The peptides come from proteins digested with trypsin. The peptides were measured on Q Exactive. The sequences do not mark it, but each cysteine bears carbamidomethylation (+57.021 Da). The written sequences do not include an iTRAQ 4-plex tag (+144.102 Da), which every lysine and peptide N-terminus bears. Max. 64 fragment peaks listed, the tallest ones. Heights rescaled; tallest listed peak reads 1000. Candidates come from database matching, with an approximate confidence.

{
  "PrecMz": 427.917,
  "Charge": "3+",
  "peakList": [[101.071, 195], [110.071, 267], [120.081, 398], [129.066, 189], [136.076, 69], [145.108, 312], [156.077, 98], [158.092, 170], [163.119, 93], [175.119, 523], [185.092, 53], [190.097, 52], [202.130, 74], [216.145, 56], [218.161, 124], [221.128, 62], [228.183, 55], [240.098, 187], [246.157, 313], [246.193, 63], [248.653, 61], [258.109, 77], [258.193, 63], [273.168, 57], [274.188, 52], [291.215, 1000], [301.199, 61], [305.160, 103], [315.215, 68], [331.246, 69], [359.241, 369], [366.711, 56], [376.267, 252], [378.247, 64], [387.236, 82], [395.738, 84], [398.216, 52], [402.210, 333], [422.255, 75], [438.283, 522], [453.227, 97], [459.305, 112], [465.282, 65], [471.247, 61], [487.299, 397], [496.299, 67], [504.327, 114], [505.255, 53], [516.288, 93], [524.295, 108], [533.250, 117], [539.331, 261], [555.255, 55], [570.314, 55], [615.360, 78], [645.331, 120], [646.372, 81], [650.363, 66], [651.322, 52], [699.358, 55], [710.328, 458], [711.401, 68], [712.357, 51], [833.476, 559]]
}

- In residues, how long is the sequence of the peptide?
  Peptide length = 8 residues.

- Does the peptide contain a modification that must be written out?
  No, nothing to report.

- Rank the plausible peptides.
  TLQQQTFK
Match confidence: 99%
Runners-up: nothing close

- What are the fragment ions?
  * 291.215 = y1
* 438.283 = y2
* 539.331 = y3
* 246.157 = b1
* 359.241 = b2
* 487.299 = b3
* 615.360 = b4
* 274.188 = y1-NH3
* 650.363 = y4-NH3
* 218.161 = a1
* 331.246 = a2
* 459.305 = a3
* 101.071 = immonium Q
* 120.081 = immonium F
* 145.108 = intact tag

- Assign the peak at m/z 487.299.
  The ion b3 accounts for m/z 487.299: the first 3 residues (TLQ), charge 1+.

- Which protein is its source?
  UV excision repair protein RAD23 homolog A (Rad23a, P54726), residues 9 to 16 (not unique: other genes encoding it, 1).

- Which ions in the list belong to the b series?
  b1, b2, b3 and b4.

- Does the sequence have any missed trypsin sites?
  No site was missed.